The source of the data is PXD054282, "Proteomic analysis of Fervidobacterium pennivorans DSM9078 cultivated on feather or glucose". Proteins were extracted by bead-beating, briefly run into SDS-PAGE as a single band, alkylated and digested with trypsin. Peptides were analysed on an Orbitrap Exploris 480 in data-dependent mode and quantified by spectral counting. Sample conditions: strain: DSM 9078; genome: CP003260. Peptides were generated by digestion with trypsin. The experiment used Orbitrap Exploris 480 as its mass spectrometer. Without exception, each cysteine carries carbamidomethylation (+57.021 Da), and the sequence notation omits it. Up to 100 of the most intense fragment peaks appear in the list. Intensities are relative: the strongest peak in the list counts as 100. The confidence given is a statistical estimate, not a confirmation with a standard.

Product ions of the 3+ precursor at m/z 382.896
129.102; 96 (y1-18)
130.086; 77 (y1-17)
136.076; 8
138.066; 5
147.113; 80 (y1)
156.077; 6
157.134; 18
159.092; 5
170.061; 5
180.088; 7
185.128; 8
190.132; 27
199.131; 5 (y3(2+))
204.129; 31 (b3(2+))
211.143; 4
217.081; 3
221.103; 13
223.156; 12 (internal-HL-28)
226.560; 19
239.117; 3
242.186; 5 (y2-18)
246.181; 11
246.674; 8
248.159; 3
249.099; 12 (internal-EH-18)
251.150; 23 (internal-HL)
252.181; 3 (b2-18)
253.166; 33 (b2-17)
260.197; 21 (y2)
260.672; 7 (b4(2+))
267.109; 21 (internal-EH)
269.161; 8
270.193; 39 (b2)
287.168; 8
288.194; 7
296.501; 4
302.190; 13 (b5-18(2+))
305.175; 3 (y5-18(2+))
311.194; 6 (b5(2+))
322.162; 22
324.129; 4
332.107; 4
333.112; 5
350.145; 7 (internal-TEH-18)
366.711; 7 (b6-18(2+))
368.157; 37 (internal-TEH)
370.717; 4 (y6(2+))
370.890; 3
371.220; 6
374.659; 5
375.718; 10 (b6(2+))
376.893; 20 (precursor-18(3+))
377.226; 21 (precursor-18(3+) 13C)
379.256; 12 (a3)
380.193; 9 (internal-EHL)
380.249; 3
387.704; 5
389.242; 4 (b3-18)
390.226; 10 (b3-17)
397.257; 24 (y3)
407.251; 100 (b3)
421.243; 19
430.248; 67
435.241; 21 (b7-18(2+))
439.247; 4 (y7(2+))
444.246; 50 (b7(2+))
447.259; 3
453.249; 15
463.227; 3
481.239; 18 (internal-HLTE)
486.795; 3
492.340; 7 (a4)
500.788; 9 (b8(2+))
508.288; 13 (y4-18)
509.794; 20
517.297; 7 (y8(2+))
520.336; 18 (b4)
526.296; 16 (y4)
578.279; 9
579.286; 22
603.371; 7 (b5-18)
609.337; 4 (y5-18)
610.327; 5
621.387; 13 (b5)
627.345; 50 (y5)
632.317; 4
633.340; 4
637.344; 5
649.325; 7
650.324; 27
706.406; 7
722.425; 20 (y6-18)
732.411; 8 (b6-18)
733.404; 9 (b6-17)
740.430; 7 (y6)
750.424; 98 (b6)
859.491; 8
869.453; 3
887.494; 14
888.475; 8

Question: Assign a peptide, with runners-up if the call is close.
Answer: {"IRHLTEHLK": "very high, 99%"}

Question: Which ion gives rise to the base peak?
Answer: Assignment for m/z 407.251: b3, i.e. the first 3 residues (IRH), charge 1+.

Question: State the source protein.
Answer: Small ribosomal subunit protein uS15 (rpsO, H9UEM3), residues 31 to 39.